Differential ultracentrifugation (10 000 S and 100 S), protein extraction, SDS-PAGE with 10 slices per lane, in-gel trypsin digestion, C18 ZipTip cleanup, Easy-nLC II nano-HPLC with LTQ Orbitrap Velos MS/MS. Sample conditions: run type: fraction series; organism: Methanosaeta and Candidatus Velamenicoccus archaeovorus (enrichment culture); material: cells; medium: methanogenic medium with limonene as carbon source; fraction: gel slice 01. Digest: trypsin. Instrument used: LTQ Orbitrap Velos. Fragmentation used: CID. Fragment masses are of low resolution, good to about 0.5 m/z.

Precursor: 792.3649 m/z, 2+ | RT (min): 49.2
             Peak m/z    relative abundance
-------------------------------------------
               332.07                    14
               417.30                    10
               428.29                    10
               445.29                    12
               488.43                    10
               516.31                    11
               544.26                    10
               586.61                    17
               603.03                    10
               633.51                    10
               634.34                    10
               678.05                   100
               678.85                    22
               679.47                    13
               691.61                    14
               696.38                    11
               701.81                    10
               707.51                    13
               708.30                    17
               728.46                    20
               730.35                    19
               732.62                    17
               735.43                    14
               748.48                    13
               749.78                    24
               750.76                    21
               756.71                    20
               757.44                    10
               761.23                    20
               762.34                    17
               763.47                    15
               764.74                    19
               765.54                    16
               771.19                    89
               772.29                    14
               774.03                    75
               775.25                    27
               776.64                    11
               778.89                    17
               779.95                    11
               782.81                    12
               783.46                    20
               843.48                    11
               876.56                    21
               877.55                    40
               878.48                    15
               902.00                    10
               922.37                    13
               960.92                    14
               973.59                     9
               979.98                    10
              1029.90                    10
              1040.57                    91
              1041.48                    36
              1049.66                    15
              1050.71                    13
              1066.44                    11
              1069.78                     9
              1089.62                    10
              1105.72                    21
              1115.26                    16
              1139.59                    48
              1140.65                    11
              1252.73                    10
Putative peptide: AMEIVYDEDTLER (very strong, 99%)
Precursor mass error: -2.0 ppm
Explained intensity: 29%
Bonds covered: 8 of 12
Observed mass: 1582.715 Da
Peak assignments:
b3 332.07
y3 417.30
b4 445.29
a5 516.31
b5 544.26
y5 633.51
y11++ 691.61
b6 707.51
precursor-H2O++ 783.46
y7 877.55
y7 isotope 878.48
y8 1040.57
y8 isotope 1041.48
b9 1066.44
y9 1139.59
y9 isotope 1140.65
y10 1252.73